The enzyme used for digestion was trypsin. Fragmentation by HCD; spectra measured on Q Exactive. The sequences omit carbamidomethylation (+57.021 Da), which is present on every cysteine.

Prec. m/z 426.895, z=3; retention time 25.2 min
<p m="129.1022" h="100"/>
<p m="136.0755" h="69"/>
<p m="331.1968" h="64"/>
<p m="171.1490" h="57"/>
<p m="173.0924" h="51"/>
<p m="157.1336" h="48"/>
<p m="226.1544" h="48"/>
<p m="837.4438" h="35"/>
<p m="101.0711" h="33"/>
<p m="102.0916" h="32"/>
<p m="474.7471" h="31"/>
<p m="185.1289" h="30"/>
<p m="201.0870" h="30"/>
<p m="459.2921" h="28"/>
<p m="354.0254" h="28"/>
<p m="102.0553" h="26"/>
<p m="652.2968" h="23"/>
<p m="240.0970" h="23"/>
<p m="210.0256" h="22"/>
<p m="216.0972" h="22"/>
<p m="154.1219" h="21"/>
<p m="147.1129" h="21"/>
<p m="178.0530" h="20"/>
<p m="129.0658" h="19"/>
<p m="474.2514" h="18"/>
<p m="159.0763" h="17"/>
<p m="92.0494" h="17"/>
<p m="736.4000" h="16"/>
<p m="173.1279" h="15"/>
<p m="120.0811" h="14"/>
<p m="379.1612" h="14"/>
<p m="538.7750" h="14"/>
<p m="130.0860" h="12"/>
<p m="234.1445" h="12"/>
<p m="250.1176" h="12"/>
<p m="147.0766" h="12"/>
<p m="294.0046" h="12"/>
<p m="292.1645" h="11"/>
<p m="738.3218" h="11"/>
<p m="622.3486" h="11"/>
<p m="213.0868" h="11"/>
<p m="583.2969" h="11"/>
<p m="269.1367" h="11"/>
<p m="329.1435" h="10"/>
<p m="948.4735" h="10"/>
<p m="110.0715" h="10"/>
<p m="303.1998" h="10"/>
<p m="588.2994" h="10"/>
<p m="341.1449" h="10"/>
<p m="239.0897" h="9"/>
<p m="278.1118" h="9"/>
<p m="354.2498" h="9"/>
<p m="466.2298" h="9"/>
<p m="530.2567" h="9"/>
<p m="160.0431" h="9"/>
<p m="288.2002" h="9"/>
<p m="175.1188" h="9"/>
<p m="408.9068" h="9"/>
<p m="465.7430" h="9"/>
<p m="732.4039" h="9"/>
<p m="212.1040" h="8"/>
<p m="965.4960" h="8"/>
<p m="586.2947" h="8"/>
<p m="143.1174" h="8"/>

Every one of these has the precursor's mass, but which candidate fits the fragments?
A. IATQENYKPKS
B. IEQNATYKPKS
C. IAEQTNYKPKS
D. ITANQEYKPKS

It's C: IAEQTNYKPKS. Matched b and y ions by option: 9 for A, 7 for B, 11 for C and 7 for D.

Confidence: very strong
Identified fragments:
m/z 136.0755: immonium Y
m/z 331.1968: y3
m/z 157.1336: a2
m/z 837.4438: y7
m/z 101.0711: immonium Q
m/z 474.7471: b8++
m/z 185.1289: b2
m/z 459.2921: y4
m/z 102.0553: immonium E
m/z 474.2514: y8-H2O++
m/z 736.4000: y6
m/z 379.1612: TNY internal
m/z 538.7750: y9-H2O++
m/z 234.1445: y2
m/z 622.3486: y5
m/z 583.2969: y10++
m/z 329.1435: AEQ internal
m/z 948.4735: b8
m/z 354.2498: KPK internal
m/z 466.2298: b8-NH3++
m/z 465.7430: b8-H2O++
m/z 965.4960: y8